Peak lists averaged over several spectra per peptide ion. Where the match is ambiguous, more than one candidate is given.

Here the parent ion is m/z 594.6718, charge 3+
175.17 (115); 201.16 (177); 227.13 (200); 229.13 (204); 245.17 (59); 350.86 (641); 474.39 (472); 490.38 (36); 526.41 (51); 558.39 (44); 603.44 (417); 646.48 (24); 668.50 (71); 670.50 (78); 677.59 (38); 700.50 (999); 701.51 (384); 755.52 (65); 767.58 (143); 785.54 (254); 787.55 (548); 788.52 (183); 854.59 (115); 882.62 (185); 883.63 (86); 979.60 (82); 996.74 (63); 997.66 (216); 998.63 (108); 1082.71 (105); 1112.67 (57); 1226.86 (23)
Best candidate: LDVTKLDPLSPEVISR
Confidence: firm
Elemental formula: C79H136N20O26
Calculated monoisotopic mass: 1780.9935 Da
Bond coverage: 10 of 15
Stretches of unproven order: L1-D2, V3-T4, K5-L6, V13-S15
Annotation:
175.17 (115) (y1); 201.16 (177) (a2); 227.13 (200) (?); 229.13 (204) (b2); 245.17 (59) (y2-17); 350.86 (641) (y6^2); 474.39 (472) (y4); 490.38 (36) (?); 526.41 (51) (?); 558.39 (44) (?); 603.44 (417) (y5); 646.48 (24) (?); 668.50 (71) (y12-18^2); 670.50 (78) (b6); 677.59 (38) (y12^2); 700.50 (999) (y6); 701.51 (384) (y6 isotope); 755.52 (65) (?); 767.58 (143) (b7-18); 785.54 (254) (b7); 787.55 (548) (y7); 788.52 (183) (y7 isotope); 854.59 (115) (a8); 882.62 (185) (b8); 883.63 (86) (b8 isotope); 979.60 (82) (y9-18); 996.74 (63) (?); 997.66 (216) (y9); 998.63 (108) (y9 isotope); 1082.71 (105) (b10); 1112.67 (57) (y10); 1226.86 (23) (?)

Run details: The sample is from Zea mays. Precursors were fragmented using HCD. MS2 resolution: low (0.5 m/z tolerance).